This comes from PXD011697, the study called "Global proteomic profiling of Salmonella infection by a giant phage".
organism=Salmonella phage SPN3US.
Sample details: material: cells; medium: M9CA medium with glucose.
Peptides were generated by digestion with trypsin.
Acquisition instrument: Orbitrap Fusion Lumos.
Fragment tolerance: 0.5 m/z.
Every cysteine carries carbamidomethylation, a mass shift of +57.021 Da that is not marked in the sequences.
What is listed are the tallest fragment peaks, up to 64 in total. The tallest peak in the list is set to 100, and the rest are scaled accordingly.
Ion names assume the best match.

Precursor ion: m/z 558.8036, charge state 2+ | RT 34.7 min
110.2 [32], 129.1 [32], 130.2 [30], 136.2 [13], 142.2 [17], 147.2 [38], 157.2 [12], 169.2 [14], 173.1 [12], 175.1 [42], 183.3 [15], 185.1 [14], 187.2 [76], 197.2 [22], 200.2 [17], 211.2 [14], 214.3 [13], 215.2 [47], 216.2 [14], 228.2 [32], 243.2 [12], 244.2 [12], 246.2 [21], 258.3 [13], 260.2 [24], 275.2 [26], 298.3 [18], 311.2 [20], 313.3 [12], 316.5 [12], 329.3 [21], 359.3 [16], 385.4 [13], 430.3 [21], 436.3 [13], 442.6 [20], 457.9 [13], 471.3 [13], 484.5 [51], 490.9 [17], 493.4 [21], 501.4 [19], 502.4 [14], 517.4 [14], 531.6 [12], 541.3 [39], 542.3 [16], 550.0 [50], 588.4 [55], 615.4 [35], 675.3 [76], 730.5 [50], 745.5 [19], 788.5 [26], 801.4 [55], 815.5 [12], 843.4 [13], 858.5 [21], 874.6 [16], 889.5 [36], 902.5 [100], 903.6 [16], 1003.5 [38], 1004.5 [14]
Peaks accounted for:
| m/z | ion |
|---|---|
| 902.5 | y9 |
| 187.2 | a2 |
| 801.4 | y8 |
| 550.0 | precursor-H2O²⁺ |
| 730.5 | y7 |
| 215.2 | b2 |
| 175.1 | y1 |
| 1003.5 | y10 |
| 615.4 | y6 |
| 228.2 | y2-H2O |
| 197.2 | b2-H2O |
| 430.3 | y4 |
| 246.2 | y2 |
| 501.4 | y5 |
| 298.3 | b3-H2O |
| 359.3 | y3 |
| 903.6 | y9 iso1 |
| 1004.5 | y10 iso1 |
| 157.2 | y1-H2O |
Proposed peptides:
1) ITTADNAAIAR | 99%
Modifications: none
Backbone bonds with an ion: 10 of 10
Neutral mass: 1115.593 Da